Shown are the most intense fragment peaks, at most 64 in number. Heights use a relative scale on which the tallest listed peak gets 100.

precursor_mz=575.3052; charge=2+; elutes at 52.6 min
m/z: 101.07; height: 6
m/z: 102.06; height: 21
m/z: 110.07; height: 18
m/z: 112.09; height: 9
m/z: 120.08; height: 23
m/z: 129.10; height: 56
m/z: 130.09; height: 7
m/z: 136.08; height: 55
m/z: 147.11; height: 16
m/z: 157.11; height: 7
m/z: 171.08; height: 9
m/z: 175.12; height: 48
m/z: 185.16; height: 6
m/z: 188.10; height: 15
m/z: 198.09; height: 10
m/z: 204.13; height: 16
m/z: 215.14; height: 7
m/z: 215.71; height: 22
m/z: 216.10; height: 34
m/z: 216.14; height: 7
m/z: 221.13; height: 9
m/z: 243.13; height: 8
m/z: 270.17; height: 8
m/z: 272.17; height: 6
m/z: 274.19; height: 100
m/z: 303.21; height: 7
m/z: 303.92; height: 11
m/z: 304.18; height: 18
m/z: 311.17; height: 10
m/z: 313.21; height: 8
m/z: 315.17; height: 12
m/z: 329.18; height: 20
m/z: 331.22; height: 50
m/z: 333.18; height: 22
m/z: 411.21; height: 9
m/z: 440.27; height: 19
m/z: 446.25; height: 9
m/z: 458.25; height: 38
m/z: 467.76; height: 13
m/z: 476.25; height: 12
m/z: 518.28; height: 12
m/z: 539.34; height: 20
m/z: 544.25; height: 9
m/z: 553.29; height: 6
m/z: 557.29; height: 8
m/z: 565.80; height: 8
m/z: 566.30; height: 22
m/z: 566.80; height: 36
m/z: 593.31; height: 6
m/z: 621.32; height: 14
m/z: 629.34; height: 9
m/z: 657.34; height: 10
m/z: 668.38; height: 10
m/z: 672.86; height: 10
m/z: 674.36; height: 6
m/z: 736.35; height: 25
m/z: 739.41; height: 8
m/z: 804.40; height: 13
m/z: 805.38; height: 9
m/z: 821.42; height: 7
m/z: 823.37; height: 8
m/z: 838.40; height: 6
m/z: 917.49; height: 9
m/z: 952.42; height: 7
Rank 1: NTLFIDDRR
Match confidence: very high
Molecular formula: C49H80N16O16
Mass error: +1.8 ppm
Intensity explained: 37%
From protein: Acid ceramidase (Asah1, Q9WV54)
Residues the ladder does not order: I5-D6
Fragment annotation: Imm-R-NH3 = 112.09; Imm-F = 120.08; y1-H2O = 157.11; y1 = 175.12; a2 = 188.10; b2-H2O = 198.09; b2 = 216.10; b3-H2O = 311.17; y2-H2O = 313.21; b3 = 329.18; y2 = 331.22; y3 = 446.25; y7²⁺ = 467.76; b4 = 476.25; y8²⁺ = 518.28; y4-NH3 = 544.25; precursor-H2O²⁺ = 566.30; precursor-NH3²⁺ = 566.80; y5-NH3 = 657.34; y5 = 674.36; y6-NH3 = 804.40; y6 = 821.42; y7-NH3 = 917.49

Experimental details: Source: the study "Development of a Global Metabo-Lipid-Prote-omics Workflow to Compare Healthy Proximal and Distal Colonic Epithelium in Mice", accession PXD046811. The material is from Mus musculus. Sample details: genotype: wild type; health: healthy. The sample was digested using trypsin. Spectra from Q Exactive HF-X, fragmentation method HCD.